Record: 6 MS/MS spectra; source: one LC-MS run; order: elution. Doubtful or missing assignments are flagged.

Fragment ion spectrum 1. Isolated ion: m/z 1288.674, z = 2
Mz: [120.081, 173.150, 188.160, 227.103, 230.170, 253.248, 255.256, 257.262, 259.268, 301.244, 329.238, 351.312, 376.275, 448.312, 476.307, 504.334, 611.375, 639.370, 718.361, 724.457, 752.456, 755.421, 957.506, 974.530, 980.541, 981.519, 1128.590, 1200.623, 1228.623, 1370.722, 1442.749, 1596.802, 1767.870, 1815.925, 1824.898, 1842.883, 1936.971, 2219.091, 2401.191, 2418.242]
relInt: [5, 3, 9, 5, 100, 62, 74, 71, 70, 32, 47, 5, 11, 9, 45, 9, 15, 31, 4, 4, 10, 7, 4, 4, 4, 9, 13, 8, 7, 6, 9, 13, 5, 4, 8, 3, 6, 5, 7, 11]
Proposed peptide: (+229.16)-VFYLGGNPEIEFPETQQK(+229.16) and a sodium ion in place of a proton (+21.982 Da), position not fixed by the fragments
Conf.: probable, 90%
Precursor neutral mass: 2575.333 Da
Peaks accounted for: 376.275 = y1 | 504.334 = y2 | 981.519 = y6 | 1128.590 = y7 | 1370.722 = y9 | 1596.802 = y11 | 1767.870 = y13 | 1824.898 = y14 | 329.238 = b1 | 476.307 = b2 | 639.370 = b3 | 752.456 = b4 | 980.541 = b7 | 301.244 = a1 | 448.312 = a2 | 611.375 = a3 | 724.457 = a4 | 120.081 = imm(F) | 230.170 = intact tag

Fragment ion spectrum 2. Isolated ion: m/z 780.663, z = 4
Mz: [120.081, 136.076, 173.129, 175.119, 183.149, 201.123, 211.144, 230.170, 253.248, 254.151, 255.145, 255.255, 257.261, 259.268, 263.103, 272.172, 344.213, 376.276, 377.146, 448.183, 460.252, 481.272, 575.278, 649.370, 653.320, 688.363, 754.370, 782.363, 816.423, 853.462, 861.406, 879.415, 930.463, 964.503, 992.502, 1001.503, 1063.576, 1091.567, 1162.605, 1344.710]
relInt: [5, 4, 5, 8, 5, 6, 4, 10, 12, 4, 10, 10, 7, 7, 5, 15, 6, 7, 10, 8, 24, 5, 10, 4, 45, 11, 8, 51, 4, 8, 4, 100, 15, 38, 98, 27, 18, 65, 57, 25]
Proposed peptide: (+229.16)-NHGDEPLVAISLLDTSNIANQLDSTPR
Conf.: confident, 99%
Precursor neutral mass: 3118.623 Da | Residues the ladder does not order: G3-D4, I10-I18, S24-T25
Peaks accounted for: 175.119 = y1 | 272.172 = y2 | 460.252 = y4 | 575.278 = y5 | 688.363 = y6 | 816.423 = y7 | 930.463 = y8 | 1001.503 = y9 | 344.213 = b1 | 481.272 = b2 | 653.320 = b4 | 782.363 = b5 | 879.415 = b6 | 992.502 = b7 | 1091.567 = b8 | 1162.605 = b9 | 255.145 = y2-NH3 | 861.406 = b6-H2O | 1344.710 = b11-H2O | 754.370 = a5 | 964.503 = a7 | 1063.576 = a8 | 173.129 = int. IS-CO | 183.149 = int. PL-CO | 201.123 = int. IS | 211.144 = int. PL | 230.170 = intact tag

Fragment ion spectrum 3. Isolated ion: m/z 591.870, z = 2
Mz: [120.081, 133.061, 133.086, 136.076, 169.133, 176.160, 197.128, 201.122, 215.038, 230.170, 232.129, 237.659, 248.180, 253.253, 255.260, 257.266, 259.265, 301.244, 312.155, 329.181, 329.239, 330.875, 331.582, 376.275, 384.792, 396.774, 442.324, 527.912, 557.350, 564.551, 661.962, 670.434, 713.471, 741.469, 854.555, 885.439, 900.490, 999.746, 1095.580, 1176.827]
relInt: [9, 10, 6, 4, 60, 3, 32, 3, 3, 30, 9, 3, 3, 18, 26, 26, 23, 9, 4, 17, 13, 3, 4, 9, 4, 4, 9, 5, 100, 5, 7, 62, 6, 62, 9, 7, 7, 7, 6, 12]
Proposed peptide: (+229.16)-VLDLAIPVN
Conf.: confident, 99%
Precursor neutral mass: 1181.725 Da | Residues the ladder does not order: none
Peaks accounted for: 133.061 = y1 | 232.129 = y2 | 329.181 = y3 | 329.239 = b1 | 442.324 = b2 | 557.350 = b3 | 670.434 = b4 | 741.469 = b5 | 854.555 = b6 | 312.155 = y3-NH3 | 301.244 = a1 | 713.471 = a5 | 169.133 = int. PV-CO | 197.128 = int. PV | 230.170 = intact tag

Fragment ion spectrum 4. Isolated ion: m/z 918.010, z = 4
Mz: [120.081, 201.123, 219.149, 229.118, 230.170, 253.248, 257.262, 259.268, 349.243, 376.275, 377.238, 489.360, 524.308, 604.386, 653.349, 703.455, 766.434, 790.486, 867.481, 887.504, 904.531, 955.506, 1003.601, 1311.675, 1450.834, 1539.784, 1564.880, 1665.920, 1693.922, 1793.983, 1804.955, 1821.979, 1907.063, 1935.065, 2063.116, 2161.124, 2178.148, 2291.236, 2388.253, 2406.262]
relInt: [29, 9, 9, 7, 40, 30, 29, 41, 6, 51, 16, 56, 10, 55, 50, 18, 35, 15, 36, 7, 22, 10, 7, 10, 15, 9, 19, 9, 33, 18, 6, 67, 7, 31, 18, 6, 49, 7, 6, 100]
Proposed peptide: (+229.16)-FFELTPEK(+229.16)NQ(+0.98)QLQDLDLFVNSVDLK(+229.16)
Conf.: possible, 40%
Alternative assignments: (+229.16)-FFEITPEK(+229.16)NQ(+0.98)QLQDLDIFVNSVDIK(+229.16) (possible, 40%); (+229.16)-FFELTPEK(+229.16)N(+0.98)QQLQDLDLFVNSVDLK(+229.16) (unlikely, 10%); (+229.16)-FFELTPEK(+229.16)NQQ(+0.98)LQDLDLFVNSVDLK(+229.16) (unlikely, 5%)
Precursor neutral mass: 3668.011 Da
Peaks accounted for for the leading candidate: 376.275 = y1 | 489.360 = y2 | 604.386 = y3 | 703.455 = y4 | 790.486 = y5 | 904.531 = y6 | 1003.601 = y7 | 377.238 = b1 | 524.308 = b2 | 653.349 = b3 | 766.434 = b4 | 867.481 = b5 | 1450.834 = b8 | 1564.880 = b9 | 1693.922 = b10 | 1821.979 = b11 | 1935.065 = b12 | 2063.116 = b13 | 2178.148 = b14 | 2291.236 = b15 | 2406.262 = b16 | 887.504 = y6-NH3 | 1804.955 = b11-NH3 | 2161.124 = b14-NH3 | 2388.253 = b16-H2O | 349.243 = a1 | 1665.920 = a10 | 1793.983 = a11 | 1907.063 = a12 | 201.123 = int. DL-CO | 229.118 = int. DL | 955.506 = int. PEK(+229.16)NQ(+0.98)Q | 120.081 = imm(F) | 230.170 = intact tag

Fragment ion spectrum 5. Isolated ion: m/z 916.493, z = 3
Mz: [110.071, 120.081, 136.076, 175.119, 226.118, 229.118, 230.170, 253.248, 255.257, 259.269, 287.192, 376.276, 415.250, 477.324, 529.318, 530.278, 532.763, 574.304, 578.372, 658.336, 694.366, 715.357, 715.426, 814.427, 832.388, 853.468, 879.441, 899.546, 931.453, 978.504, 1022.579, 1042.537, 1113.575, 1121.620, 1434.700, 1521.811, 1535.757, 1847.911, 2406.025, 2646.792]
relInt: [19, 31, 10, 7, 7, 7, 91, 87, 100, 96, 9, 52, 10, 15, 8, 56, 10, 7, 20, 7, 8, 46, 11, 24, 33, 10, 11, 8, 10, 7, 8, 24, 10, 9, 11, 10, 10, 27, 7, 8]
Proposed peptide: (+229.16)-GQDAGGVLDAIGETIAEIAHTTK(+229.16) + a sodium ion in place of a proton (+21.982 Da) (site open)
Conf.: probable, 90%
Precursor neutral mass: 2746.457 Da
Peaks accounted for: 376.276 = y1 | 477.324 = y2 | 578.372 = y3 | 715.426 = y4 | 899.546 = y6 | 1521.811 = y12 | 853.468 = y14²⁺ | 287.192 = b1 | 415.250 = b2 | 530.278 = b3 | 658.336 = b5 | 715.357 = b6 | 814.427 = b7 | 1042.537 = b9 | 1113.575 = b10 | 1434.700 = b13 | 1535.757 = b14 | 110.071 = imm(H) | 230.170 = intact tag

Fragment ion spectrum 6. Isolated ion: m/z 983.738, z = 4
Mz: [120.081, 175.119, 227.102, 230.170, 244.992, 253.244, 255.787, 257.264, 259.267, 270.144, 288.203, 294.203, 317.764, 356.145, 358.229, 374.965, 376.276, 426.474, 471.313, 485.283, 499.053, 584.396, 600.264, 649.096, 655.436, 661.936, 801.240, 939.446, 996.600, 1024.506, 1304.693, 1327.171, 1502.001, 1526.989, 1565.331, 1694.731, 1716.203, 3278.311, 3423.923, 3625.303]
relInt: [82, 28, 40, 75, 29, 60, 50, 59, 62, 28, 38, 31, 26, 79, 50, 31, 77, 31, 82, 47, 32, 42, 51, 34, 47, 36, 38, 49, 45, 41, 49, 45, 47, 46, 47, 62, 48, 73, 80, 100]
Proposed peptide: [+229.1629]-QLLANENSDIPEETTFTNVEQFLEPLELC[+45.9877]YR selected as M+1
Conf.: possible, 50%
Precursor neutral mass: 3930.923 Da (M+1 peak)
Peaks accounted for: 175.119 = y1 | 600.264 = y4 | 939.446 = y7 | 358.229 = b1 | 471.313 = b2 | 584.396 = b3 | 655.436 = b4 | 356.145 = int. PEE | 120.081 = imm(F) | 230.170 = intact tag

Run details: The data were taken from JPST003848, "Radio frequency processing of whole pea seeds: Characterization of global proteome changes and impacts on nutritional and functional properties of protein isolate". Sample organism: Lathyrus oleraceus subsp. oleraceus. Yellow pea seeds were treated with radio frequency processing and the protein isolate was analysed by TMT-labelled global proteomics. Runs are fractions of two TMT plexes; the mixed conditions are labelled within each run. Sample details: material: seed protein isolate. Proteins were cut into peptides with trypsin. Run on Q Exactive.